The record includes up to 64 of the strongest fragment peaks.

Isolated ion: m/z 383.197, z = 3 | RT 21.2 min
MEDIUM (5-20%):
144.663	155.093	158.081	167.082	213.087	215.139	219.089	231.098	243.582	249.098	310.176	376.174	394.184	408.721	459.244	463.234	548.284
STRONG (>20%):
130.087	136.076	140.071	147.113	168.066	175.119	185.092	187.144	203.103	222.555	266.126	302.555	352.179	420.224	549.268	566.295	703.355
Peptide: TETLHQQYK 0.99
Explained intensity: 61%
Backbone bonds with an ion: 6 of 8
Precursor neutral mass: 1146.569 Da
Stretches of unproven order: T1-E2
Peak identities:
ion	m/z
y1-NH3	130.087
imm. Y	136.076
y1	147.113
internal TL-CO	187.144
a2	203.103
b2-H2O	213.087
internal TL	215.139
b2	231.098
internal HQ	266.126
y2	310.176
y5++	352.179
internal HQQ	394.184
y6++	408.721
y3-H2O	420.224
y7++	459.244
y4-H2O	548.284
y4-NH3	549.268
y4	566.295
y5	703.355

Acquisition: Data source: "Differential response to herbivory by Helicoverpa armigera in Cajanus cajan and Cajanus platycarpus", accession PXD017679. Source species: Cajanus cajan. Proteins were cut into peptides with trypsin. Instrument of acquisition: Q Exactive HF.